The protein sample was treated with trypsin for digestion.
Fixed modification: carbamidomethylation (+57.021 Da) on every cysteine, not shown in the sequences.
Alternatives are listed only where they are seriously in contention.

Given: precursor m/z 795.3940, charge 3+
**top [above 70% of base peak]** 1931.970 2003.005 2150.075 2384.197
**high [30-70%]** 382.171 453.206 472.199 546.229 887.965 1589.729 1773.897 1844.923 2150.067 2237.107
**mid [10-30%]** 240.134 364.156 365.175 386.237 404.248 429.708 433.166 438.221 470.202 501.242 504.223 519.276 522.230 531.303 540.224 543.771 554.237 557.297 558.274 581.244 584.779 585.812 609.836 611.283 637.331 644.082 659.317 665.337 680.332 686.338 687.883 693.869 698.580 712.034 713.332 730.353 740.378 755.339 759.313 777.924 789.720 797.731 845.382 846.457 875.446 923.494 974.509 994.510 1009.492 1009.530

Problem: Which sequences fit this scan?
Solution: FSFASACNLLGLEVQDLDEKK (0.99)

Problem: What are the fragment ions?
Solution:
* 404.25 = y3
* 519.28 = y4
* 875.45 = y7
* 438.22 = y7^2
* 974.51 = y8
* 637.33 = y11^2
* 693.87 = y12^2
* 1773.90 = y15
* 1844.92 = y16
* 1931.97 = y17
* 2003.01 = y18
* 2150.08 = y19
* 2237.11 = y20
* 382.17 = b3
* 453.21 = b4
* 611.28 = b6
* 386.24 = y3-18
* 730.35 = y6-17
* 429.71 = y7-17^2
* 543.77 = y9-17^2
* 364.16 = b3-18
* 522.23 = b5-18
* 789.72 = prec-17^3
* 472.20 = internal EVQD

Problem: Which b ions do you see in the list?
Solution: b3, b4 and b6.

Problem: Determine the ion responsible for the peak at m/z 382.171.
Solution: Peak m/z 382.171 -> b3: the first 3 residues (FSF), charge 1+.